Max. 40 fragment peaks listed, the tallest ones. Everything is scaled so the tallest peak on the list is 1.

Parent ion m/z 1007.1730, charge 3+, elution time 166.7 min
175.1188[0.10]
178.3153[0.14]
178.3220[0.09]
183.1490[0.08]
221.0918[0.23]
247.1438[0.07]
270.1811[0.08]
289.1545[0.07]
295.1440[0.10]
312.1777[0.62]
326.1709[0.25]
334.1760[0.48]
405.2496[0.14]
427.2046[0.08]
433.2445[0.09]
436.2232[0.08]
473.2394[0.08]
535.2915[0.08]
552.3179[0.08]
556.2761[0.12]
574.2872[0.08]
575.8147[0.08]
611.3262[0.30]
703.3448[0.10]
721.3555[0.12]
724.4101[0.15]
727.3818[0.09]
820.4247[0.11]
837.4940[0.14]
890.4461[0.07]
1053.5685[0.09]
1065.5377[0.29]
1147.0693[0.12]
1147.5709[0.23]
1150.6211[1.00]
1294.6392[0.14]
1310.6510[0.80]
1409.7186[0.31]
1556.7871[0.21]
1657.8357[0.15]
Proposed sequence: YGLVFFYPLDFTFVC[+57.0215]PSELIALDHR
ID confidence: firm
Close rivals: none close
PTMs: carbamidomethylation on C15
Elemental formula: C146H207N31O37S
Theoretical neutral mass: 3018.4990 Da
Precursor error: -0.6 ppm
Intensity explained: 86%
Neutral mass: 3018.497 Da
Residues the ladder does not order: Y1-G2, P8-F11, S17-E18, A21-L22
Fragment matches: {"175.1188": "y1", "221.0918": "b2", "247.1438": "VF internal", "270.1811": "GLV internal", "295.1440": "FF internal", "312.1777": "y2", "326.1709": "PLD internal", "334.1760": "b3", "405.2496": "a4", "427.2046": "y3", "433.2445": "b4", "473.2394": "PLDF internal", "574.2872": "PLDFT internal", "575.8147": "y10++", "611.3262": "y5", "721.3555": "PLDFTF internal", "724.4101": "y6", "727.3818": "b6", "837.4940": "y7", "890.4461": "b7", "1053.5685": "y9", "1065.5377": "y18++", "1147.0693": "y19++", "1147.5709": "y19++ isotope", "1150.6211": "y10", "1310.6510": "y11", "1409.7186": "y12", "1556.7871": "y13", "1657.8357": "y14"}

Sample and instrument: Sample details: organism: Homo sapiens; method: Orbitrap Fusion Lumos, trypsin digest, EThcD. Proteolysis was carried out with trypsin. Fragment ions were generated by HCD.